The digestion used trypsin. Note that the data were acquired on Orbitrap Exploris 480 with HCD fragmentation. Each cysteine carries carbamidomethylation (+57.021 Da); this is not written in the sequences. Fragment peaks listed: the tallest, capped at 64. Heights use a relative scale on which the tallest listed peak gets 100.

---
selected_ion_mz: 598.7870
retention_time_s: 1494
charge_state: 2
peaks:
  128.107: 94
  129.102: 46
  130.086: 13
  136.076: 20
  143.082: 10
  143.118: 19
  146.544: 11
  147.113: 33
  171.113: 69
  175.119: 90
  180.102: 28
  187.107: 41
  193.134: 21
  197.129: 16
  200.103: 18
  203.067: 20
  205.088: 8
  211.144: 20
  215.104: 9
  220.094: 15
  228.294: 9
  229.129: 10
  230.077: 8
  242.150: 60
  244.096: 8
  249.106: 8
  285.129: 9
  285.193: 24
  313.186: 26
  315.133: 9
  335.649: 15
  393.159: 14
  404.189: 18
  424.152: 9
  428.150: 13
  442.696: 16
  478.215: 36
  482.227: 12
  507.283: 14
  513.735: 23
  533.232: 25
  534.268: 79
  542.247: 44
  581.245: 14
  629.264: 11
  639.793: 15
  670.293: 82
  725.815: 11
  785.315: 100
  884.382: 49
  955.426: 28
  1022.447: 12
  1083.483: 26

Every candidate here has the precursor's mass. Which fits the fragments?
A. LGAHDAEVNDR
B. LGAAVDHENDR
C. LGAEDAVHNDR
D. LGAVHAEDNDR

Pick B, LGAAVDHENDR. A count of matched b and y ions gives 10 for A, 18 for B, 10 for C and 10 for D.

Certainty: 99%
Peak assignments: {"internal AA": 143.082, "a2": 143.118, "b2": 171.113, "y1": 175.119, "internal VD-28": 187.107, "internal GAA": 200.103, "internal VD": 215.104, "internal ND": 230.077, "b3": 242.150, "a4": 285.193, "b4": 313.186, "y5^2": 335.649, "y6^2": 393.159, "y3": 404.189, "y7^2": 442.696, "y8^2": 478.215, "y9^2": 513.735, "y4": 533.232, "y10^2": 542.247, "y5": 670.293, "y6": 785.315, "y7": 884.382, "y8": 955.426, "b10": 1022.447, "y10": 1083.483}